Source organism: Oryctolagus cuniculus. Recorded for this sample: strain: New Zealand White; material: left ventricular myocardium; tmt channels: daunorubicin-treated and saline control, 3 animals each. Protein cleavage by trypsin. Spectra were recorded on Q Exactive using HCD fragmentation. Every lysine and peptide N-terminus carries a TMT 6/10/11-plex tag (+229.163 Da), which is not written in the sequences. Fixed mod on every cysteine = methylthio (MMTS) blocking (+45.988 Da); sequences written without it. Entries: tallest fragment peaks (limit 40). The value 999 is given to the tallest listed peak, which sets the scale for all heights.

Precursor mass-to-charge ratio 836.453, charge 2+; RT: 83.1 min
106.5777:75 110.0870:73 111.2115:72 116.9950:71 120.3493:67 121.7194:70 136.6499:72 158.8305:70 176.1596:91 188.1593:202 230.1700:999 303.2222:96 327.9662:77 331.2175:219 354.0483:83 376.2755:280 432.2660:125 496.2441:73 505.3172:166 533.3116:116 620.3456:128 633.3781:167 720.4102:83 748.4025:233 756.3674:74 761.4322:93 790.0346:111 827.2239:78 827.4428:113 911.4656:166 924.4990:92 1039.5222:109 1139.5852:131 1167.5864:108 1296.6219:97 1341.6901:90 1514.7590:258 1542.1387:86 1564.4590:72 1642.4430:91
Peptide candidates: {"TTTSQYQQEK": "99%"}
Mods: only the fixed ones | Elemental formula: C66[13C]8H120N16[15N]2O25 | Explained intensity: 66% | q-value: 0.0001 | Source protein: Myomesin-1 (MYOM1, A0A5F9CBJ6) | Position in protein: 25-34 | Residues whose order the peaks leave open: none
Marked peaks:
m/z 376.2755: y1
m/z 505.3172: y2
m/z 633.3781: y3
m/z 761.4322: y4
m/z 924.4990: y5
m/z 1139.5852: y7
m/z 1341.6901: y9
m/z 331.2175: b1
m/z 432.2660: b2
m/z 533.3116: b3
m/z 620.3456: b4
m/z 748.4025: b5
m/z 911.4656: b6
m/z 1039.5222: b7
m/z 1167.5864: b8
m/z 1296.6219: b9
m/z 303.2222: a1
m/z 720.4102: a5
m/z 827.4428: prec-H2O^2+
m/z 230.1700: cleaved tag